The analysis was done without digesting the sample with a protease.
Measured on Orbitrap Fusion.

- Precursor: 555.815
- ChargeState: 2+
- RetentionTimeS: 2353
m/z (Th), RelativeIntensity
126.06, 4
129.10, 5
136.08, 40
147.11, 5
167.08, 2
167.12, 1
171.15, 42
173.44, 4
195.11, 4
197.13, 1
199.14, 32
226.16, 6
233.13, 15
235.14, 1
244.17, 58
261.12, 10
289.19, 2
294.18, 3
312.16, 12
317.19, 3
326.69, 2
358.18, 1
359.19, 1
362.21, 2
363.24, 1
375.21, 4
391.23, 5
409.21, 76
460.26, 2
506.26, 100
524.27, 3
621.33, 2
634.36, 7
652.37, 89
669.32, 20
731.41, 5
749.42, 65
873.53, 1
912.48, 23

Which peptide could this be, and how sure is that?
VVYPPPVDPK - 99%

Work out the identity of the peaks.
- 147.11: y1+ +K
- 244.17: y2+ +P
- 359.19: y3+ +D
- 652.37: y6+ +PPV
- 326.69: y6++
- 749.42: y7+ +P
- 375.21: y7++
- 912.48: y8+ +Y
- 199.14: b2+ +VV
- 362.21: b3+ +Y
- 129.10: y1-H2O+
- 226.16: y2-H2O+
- 634.36: y6-H2O+
- 731.41: y7-H2O+
- 171.15: a2+
- 167.12: internal PP-CO
- 195.11: internal PP
- 197.13: internal PV
- 233.13: internal YP-CO
- 261.12: internal YP
- 294.18: internal PPV
- 312.16: internal PVD
- 358.18: internal YPP
- 391.23: internal PPPV
- 409.21: internal PPVD
- 506.26: internal PPPVD
- 136.08: immonium Y

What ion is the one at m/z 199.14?
Peak at m/z 199.14, assigned b2+: the first 2 residues (VV), charge 1+.